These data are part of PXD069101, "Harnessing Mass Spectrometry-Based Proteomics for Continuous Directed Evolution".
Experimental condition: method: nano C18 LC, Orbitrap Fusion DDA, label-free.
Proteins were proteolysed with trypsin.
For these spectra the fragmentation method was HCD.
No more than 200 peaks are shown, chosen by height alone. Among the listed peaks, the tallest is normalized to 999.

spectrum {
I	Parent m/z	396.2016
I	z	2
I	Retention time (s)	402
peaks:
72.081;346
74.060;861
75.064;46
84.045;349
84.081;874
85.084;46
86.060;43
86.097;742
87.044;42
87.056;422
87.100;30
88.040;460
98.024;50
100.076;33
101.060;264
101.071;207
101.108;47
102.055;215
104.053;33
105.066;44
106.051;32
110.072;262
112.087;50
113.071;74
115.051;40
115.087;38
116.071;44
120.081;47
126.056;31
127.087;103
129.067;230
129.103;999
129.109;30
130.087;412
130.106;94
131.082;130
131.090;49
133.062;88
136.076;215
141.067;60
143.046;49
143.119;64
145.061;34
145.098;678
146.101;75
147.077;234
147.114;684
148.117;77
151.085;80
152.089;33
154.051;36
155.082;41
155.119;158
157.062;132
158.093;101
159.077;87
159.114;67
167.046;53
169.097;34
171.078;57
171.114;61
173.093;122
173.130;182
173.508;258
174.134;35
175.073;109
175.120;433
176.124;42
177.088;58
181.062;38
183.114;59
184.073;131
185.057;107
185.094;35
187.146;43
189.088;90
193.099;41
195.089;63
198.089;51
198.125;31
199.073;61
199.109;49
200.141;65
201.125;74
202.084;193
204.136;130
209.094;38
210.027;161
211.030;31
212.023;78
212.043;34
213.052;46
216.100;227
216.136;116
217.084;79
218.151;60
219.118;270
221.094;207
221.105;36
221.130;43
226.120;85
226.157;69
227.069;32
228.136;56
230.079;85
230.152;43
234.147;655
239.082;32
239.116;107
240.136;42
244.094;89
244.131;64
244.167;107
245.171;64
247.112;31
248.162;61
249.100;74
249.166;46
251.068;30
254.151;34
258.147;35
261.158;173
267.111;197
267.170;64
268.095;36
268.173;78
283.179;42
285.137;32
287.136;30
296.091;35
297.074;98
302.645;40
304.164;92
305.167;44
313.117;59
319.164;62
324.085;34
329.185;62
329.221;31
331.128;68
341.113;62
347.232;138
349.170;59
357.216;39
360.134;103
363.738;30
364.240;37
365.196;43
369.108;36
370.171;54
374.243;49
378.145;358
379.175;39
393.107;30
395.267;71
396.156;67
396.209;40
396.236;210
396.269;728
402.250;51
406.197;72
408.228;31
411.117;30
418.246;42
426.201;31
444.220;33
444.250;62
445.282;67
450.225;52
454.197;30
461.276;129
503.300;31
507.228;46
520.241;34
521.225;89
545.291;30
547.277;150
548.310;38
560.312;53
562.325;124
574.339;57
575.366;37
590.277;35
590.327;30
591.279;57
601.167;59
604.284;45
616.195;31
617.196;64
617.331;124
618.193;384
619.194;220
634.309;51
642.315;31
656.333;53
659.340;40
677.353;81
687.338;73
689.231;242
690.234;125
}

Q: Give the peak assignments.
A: {"84.045": "immonium E-H2O", "84.081": "immonium K-NH3", "85.084": "immonium K-NH3 13C", "86.097": "immonium L/I", "87.056": "a1", "87.100": "immonium L/I 13C", "101.108": "immonium K", "102.055": "immonium E", "129.103": "y1-H2O", "130.087": "y1-NH3", "130.106": "y1-H2O 13C", "131.090": "y1-NH3 13C", "147.114": "y1", "148.117": "y1 13C", "216.100": "a2", "227.069": "b2-NH3", "244.094": "b2", "313.117": "b3-H2O", "329.221": "y3-H2O", "331.128": "b3", "347.232": "y3", "444.250": "y4-NH3", "461.276": "y4", "548.310": "y5", "659.340": "y6-H2O", "677.353": "y6"}

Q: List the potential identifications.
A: NESNSLK (good)

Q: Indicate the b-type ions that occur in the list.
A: b2 and b3.

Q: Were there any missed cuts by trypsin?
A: Zero.